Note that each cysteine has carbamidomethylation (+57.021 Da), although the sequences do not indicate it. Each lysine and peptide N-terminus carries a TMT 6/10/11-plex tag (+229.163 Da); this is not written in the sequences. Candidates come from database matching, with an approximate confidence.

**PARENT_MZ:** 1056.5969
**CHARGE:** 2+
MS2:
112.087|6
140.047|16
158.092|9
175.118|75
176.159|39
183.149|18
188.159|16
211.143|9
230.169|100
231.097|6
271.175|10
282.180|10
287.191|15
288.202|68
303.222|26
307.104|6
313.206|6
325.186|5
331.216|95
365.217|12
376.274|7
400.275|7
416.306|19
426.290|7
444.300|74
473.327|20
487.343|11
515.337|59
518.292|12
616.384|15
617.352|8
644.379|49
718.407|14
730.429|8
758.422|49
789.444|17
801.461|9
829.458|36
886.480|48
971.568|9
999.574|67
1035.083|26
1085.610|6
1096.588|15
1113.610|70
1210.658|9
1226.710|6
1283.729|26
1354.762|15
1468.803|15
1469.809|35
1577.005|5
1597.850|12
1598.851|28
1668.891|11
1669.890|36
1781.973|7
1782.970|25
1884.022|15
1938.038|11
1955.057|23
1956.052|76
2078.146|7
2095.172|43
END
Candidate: TLAENAGLNPIATVTELR (99%)
Modifications: only the fixed ones; Chemical formula: C89[13C]4H159N24[15N]O30; Share of listed intensity explained: 65%; Bonds covered: 14 of 17; Protein: T-complex protein 1 subunit delta (NEMVEDRAFT_v1g176357, A7T288); Residues: 411-428; Organism: Nematostella vectensis; Residues whose order the peaks leave open: L8-N9, T13-V14, T15-E16
Explained peaks: y1 175.12 | y2 288.20 | y4 518.29 | y6 718.41 | y7 789.44 | y11 1226.71 | y12 1283.73 | y13 1354.76 | y14 1468.80 | y15 1597.85 | y16 1668.89 | y17 1781.97 | b1 331.22 | b2 444.30 | b3 515.34 | b4 644.38 | b5 758.42 | b6 829.46 | b7 886.48 | b9 1113.61 | b10 1210.66 | y1-NH3 158.09 | y2-NH3 271.18 | b2-H2O 426.29 | b9-NH3 1096.59 | a1 303.22 | a2 416.31 | a3 487.34 | a4 616.38 | a5 730.43 | a6 801.46 | a9 1085.61 | int PI-CO 183.15 | int PI 211.14 | int TE 231.10 | int PIA 282.18 | int LNP 325.19 | R-NH3 immonium 112.09 | whole tag 230.17

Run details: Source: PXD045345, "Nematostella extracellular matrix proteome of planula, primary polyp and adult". This sample is of Nematostella vectensis origin. Experimental condition: material: decellularized mesoglea (extracellular matrix). Proteins were digested with trypsin. For these measurements the instrument was Q Exactive.